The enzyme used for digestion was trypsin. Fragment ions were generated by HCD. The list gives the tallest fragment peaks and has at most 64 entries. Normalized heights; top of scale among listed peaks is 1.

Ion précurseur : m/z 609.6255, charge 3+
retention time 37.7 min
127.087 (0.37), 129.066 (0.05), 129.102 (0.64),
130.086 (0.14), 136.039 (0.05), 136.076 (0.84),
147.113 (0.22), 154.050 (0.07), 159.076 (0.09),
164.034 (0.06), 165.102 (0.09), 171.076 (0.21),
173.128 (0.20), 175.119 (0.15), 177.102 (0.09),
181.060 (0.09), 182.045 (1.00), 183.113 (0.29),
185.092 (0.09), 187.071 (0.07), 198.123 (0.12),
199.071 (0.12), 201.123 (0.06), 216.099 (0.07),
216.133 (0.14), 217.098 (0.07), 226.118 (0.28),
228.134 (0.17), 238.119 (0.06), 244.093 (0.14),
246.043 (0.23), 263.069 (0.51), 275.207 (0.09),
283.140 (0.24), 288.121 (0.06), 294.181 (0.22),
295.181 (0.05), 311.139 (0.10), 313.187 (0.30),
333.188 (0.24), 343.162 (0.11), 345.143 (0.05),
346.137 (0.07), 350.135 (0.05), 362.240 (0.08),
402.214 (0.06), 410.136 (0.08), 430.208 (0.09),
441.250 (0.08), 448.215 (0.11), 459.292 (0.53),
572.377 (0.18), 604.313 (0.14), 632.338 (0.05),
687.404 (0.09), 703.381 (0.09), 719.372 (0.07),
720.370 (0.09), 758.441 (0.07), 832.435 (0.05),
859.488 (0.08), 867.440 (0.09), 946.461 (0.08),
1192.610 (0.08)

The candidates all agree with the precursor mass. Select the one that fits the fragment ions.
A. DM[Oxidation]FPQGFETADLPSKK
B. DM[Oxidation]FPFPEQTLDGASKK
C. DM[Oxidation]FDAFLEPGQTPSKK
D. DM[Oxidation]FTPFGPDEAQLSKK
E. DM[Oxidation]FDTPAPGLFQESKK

A, that is, DM[Oxidation]FPQGFETADLPSKK. Looking at matched b and y ions, we get 11 for A, 5 for B, 6 for C, 5 for D and 5 for E.

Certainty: 99%
Peak identities: 147.113 -> y_1 | 275.207 -> y_2 | 362.240 -> y_3 | 459.292 -> y_4 | 572.377 -> y_5 | 687.404 -> y_6 | 758.441 -> y_7 | 859.488 -> y_8 | 1192.610 -> y_11 | 263.069 -> b_2 | 410.136 -> b_3 | 129.102 -> y_1-H2O | 130.086 -> y_1-NH3 | 199.071 -> b_2-CH4SO | 346.137 -> b_3-CH4SO | 283.140 -> int(PQG) | 288.121 -> int(TAD) | 313.187 -> int(PSK) | 430.208 -> int(FPQG)
Likely co-fragmented peptide: DAYFSAIDGTR (2+, m/z 608.29): 175.119 -> y_1 | 187.071 -> b_2 | 333.188 -> y_3 | 350.135 -> b_3 | 448.215 -> y_4 | 632.338 -> y_6 | 719.372 -> y_7